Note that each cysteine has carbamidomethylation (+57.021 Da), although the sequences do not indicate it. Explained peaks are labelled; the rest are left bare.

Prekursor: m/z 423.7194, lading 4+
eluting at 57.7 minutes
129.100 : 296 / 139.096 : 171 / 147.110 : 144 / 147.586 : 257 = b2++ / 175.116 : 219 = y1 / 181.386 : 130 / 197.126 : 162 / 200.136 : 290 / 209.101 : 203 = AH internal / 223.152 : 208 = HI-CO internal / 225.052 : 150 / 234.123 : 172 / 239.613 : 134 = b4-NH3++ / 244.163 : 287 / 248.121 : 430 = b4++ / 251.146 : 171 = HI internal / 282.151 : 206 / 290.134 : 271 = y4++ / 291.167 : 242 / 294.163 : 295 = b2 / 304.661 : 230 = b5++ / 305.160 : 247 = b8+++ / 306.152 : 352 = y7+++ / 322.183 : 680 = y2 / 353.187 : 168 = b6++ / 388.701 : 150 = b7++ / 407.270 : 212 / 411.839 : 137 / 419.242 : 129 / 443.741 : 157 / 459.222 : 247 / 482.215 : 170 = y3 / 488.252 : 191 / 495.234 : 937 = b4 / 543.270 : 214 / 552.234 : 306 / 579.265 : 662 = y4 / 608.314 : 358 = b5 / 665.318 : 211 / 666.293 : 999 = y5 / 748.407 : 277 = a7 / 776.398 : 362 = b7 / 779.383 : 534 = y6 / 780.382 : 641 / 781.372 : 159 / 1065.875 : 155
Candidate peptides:
#1 RHSNIPAHISPCFR (prob. 99%)
Chemical formula: C73H114N26O19S
Mass error: +0.6 ppm
Share of listed intensity explained: 62%
Backbone bonds with an ion: 11 of 13
Neutral mass: 1690.848 Da
Order not fixed by the main ion series: R1-H2, S3-N4

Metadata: The sample: organism: Nicotiana benthamiana. The digestion used trypsin. Instrument used: Orbitrap Exploris 480. Fragmentation used: HCD.